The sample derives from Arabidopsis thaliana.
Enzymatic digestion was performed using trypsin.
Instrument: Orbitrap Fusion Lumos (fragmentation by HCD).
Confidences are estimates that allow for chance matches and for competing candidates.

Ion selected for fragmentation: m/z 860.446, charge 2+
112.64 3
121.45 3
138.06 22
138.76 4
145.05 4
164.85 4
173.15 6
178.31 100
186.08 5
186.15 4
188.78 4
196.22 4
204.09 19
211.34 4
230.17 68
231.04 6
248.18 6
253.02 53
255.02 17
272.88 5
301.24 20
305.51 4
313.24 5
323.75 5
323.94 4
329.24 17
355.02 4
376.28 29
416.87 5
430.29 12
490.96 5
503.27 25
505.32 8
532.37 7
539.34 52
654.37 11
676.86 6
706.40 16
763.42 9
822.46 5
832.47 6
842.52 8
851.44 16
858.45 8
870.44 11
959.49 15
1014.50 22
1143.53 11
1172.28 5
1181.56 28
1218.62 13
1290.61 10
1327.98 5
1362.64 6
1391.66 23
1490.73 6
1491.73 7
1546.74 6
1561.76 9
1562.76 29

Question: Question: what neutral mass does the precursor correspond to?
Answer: Neutral mass: 1718.877 Da; formula: (m/z − 1.00728) × 2.

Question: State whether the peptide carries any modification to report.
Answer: Yes. Mods: a TMT 6/10/11-plex tag on the N-terminus and a TMT 6/10/11-plex tag on K11.

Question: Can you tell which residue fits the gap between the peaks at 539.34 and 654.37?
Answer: Observed 115.03, residue mass 115.03, matched to aspartate (D).

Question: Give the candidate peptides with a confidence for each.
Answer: [TMT6plex]-VTFEGSSEDYK[TMT6plex] (confidence 99%)

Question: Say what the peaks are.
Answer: 230.17 = whole tag, 301.24 = a1, 329.24 = b1, 376.28 = y1, 430.29 = b2, 539.34 = y2, 654.37 = y3, 706.40 = b4, 763.42 = b5, 851.44 = parent-H2O^2, 870.44 = y5, 1014.50 = y7, 1143.53 = y8, 1181.56 = b9, 1290.61 = y9, 1391.66 = y10

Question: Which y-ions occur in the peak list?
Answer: y1, y2, y3, y5, y7, y8, y9 and y10.

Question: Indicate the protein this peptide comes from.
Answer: (thale cress) hypothetical protein (At1g71080, A0A178WMK6), residues 77 to 87.

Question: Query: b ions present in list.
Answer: b1, b2, b4, b5 and b9.

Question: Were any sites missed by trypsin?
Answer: Missed cleavages: none.